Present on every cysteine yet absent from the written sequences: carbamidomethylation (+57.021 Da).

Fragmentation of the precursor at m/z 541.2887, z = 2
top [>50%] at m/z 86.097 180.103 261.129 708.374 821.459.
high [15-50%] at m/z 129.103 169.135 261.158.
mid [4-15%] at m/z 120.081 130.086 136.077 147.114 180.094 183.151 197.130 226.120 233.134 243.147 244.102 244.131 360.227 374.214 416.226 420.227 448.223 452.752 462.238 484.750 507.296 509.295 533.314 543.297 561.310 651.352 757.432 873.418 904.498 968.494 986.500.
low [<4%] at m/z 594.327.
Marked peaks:
147.11  y1+
261.16  y2+
360.23  y3+
507.30  y4+
594.33  y5+
651.35  y6+
708.37  y7+
821.46  y8+
968.49  y9+
484.75  y9++
261.13  b2+
374.21  b3+
129.10  y1-H2O+
130.09  y1-NH3+
243.15  y2-H2O+
244.13  y2-NH3+
904.50  y9-CH4SO+
452.75  y9-CH4SO++
197.13  b2-CH4SO+
757.43  b8-CH4SO+
233.13  a2+
509.30  precursor-CH4SO++
448.22  internal-SFVN
86.10  Imm-L/I
120.08  Imm-F
Leading candidate: IM(ox)LGGSFVNK
Conf.: firm
Other possibilities: n/a
Chemical formula: C48H80N12O14S | Monoisotopic mass: 1080.5638 Da | Precursor error: -0.8 ppm | Share of listed intensity explained: 70% | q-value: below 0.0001 | Stretches of unproven order: none

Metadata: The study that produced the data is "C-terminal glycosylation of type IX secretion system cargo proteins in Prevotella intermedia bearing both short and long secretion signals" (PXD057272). The sample was taken from Prevotella intermedia ATCC 25611 = DSM 20706. Recorded for this sample: strain: ATCC 25611; medium: brain-heart infusion and tryptic soy broth with hemin, vitamin K and cysteine; time: 24 h growth. The proteins underwent trypsin digestion. MS instrument: Orbitrap Fusion Lumos.